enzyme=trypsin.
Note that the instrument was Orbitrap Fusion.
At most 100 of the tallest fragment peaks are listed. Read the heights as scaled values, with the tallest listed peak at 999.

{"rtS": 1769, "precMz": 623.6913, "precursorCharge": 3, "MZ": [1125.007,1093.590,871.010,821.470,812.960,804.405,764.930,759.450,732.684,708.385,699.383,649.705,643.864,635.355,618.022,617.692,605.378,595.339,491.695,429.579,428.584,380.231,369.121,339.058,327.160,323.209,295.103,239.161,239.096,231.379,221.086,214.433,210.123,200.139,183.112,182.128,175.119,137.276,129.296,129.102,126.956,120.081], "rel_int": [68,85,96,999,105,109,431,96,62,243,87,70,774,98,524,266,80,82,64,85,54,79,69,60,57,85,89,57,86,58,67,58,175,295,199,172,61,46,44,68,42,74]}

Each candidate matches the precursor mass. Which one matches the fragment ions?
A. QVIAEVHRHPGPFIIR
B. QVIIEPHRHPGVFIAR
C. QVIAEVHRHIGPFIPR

B: QVIIEPHRHPGVFIAR. Matched fragment ions of the b and y series: 5 for A, 10 for B and 4 for C.

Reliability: confident
Identified fragments:
- 120.081: imm. F
- 175.119: y1
- 200.139: a2
- 210.123: b2-18
- 323.209: b3-18
- 380.231: y7^2+
- 595.339: y10^2+
- 605.378: y5
- 617.692: p-18^3+
- 618.022: p-17^3+
- 635.355: y11-17^2+
- 643.864: y11^2+
- 699.383: y12-18^2+
- 708.385: y12^2+
- 759.450: y7
- 764.930: y13^2+
- 812.960: y14-17^2+
- 821.470: y14^2+
- 871.010: y15^2+
- 1093.590: b9-17